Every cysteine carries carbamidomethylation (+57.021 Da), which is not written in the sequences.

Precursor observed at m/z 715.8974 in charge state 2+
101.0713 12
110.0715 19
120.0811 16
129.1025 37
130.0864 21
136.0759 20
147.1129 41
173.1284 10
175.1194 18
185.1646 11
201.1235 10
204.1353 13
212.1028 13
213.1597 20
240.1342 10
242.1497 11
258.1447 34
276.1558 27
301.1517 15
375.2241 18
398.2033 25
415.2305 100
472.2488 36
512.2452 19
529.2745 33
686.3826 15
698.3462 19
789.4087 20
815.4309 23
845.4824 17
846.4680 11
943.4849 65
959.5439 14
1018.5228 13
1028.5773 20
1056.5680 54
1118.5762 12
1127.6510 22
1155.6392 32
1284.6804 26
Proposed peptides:
1) SRLDITEQLVEK (99%)
Chemical formula: C61H107N17O22
Calculated mass: 1429.7777 Da
Error: +1.8 ppm
Share of listed intensity explained: 58%
Taxon: Vibrio cholerae
Fragment ions:
- y1, 147.11
- y2, 276.16
- y3, 375.22
- y8, 959.54
- b4, 472.25
- b6, 686.38
- b7, 815.43
- b8, 943.48
- b9, 1056.57
- b10, 1155.64
- b11, 1284.68
- y1-18, 129.10
- y1-17, 130.09
- y2-18, 258.14
- y9-17^2, 529.27
- a9, 1028.58
- int(LV-28), 185.16
- int(LV), 213.16
- int(QL), 242.15
- imm Q, 101.07

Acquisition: Sample from Vibrio cholerae O1 biovar El Tor str. N16961. Sample conditions: strain: N16961; material: membrane fraction; fraction: gel band 10. The proteins had been digested by trypsin. For these measurements the instrument was Orbitrap Fusion Lumos.